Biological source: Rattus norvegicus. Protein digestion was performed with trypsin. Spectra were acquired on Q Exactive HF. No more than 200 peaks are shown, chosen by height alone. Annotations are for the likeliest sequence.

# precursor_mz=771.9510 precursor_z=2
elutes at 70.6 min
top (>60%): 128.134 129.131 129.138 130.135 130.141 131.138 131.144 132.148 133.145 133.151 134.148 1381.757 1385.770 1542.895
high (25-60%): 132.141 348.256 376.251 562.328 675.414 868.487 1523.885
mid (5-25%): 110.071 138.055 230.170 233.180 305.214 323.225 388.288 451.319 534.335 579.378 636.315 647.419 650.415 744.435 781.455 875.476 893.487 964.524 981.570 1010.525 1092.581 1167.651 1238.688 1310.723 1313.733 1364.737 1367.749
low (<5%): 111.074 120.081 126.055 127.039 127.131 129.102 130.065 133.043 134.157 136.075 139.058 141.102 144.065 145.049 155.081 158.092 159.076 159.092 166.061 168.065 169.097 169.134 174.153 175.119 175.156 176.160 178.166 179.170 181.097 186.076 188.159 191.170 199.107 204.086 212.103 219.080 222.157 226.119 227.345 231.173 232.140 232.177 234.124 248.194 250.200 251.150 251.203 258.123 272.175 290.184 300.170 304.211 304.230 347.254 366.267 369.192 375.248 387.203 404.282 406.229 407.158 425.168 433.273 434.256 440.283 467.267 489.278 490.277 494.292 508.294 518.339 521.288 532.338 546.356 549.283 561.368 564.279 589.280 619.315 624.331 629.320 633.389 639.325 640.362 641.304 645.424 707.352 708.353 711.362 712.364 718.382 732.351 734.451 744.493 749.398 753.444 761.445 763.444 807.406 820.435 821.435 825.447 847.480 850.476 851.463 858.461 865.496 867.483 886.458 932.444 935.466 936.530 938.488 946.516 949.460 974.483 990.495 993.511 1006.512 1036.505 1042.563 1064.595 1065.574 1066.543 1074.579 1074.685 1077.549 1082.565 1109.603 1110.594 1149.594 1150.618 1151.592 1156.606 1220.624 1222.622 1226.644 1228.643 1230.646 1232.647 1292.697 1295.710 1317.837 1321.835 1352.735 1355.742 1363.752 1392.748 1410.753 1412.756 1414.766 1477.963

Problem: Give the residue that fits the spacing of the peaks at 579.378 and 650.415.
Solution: The step is 71.037; alanine (A) has residue mass 71.037 and matches it.

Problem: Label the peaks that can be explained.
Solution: 451.319 y1 | 579.378 y2 | 650.415 y3 | 781.455 y4 | 868.487 y5 | 981.570 y6 | 1167.651 y7 | 376.251 b1 | 562.328 b2 | 675.414 b3 | 893.487 b5 | 964.524 b6 | 1092.581 b7 | 561.368 y2-H2O | 633.389 y3-NH3 | 850.476 y5-H2O | 851.463 y5-NH3 | 1150.618 y7-NH3 | 744.435 b4-H2O | 875.476 b5-H2O | 946.516 b6-H2O | 1074.579 b7-H2O | 348.256 a1 | 534.335 a2 | 647.419 a3 | 865.496 a5 | 936.530 a6 | 763.444 parent-NH3^2+ | 1542.895 parent | 219.080 internal SM | 272.175 internal WL-CO | 300.170 internal WL | 369.192 internal WLS-H2O | 387.203 internal WLS | 159.092 immonium W | 305.214 tag ion | 127.131 tag reporter | 128.134 tag reporter | 129.131 tag reporter | 129.138 tag reporter | 130.135 tag reporter | 130.141 tag reporter | 131.138 tag reporter | 131.144 tag reporter | 132.141 tag reporter | 132.148 tag reporter | 133.145 tag reporter | 133.151 tag reporter | 134.148 tag reporter | 134.157 tag reporter

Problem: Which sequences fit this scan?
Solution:
- [+304.2071]-AWLSMAQK[+304.2071], probability 99%

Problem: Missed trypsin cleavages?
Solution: None.

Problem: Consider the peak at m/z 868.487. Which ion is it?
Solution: At m/z 868.487 the ion is y5, which denotes the last 5 residues (SMAQK), charge 1+.

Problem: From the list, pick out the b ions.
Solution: b1, b2, b3, b5, b6 and b7.